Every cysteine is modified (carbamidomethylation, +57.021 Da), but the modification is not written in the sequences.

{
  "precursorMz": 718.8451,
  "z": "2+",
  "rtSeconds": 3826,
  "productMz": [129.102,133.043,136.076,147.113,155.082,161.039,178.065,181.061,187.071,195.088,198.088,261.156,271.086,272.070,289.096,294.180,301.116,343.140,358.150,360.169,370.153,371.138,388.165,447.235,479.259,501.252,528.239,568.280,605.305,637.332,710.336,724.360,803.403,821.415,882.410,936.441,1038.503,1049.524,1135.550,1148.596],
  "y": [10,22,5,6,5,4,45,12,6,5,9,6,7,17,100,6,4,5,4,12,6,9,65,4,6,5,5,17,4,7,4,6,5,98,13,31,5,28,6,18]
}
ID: CQVIDPSGTGQFK
Reliability: 99%
Lower-ranked matches: none
Modified residues: only the fixed ones; Theoretical neutral mass: 1435.6766 Da; Mass error: -0.6 ppm; Bond coverage: 9 of 12; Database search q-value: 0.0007; From protein: EF-hand domain-containing protein (NEMVEDRAFT_v1g209417, A7SAV1); Protein's organism: Nematostella vectensis; Residues whose order the peaks leave open: C1-Q2, G8-T9, G10-Q11
What each peak is: 147.11 y1 +K; 294.18 y2 +F; 479.26 y4 +GQ; 637.33 y6 +GT; 724.36 y7 +S; 821.42 y8 +P; 936.44 y9 +D; 1049.52 y10 +I; 1148.60 y11 +V; 289.10 b2 +CQ; 388.17 b3 +V; 501.25 b4 +I; 129.10 y1-H2O; 803.40 y8-H2O; 271.09 b2-H2O; 272.07 b2-NH3; 370.15 b3-H2O; 371.14 b3-NH3; 133.04 a1; 360.17 a3; 710.34 precursor-NH3^2; 528.24 internal PSGTGQ

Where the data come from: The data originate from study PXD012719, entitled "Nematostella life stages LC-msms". In terms of species, the sample is from Nematostella vectensis. The digest was prepared with trypsin. The mass spectrometer used was Q Exactive, with HCD as the fragmentation method.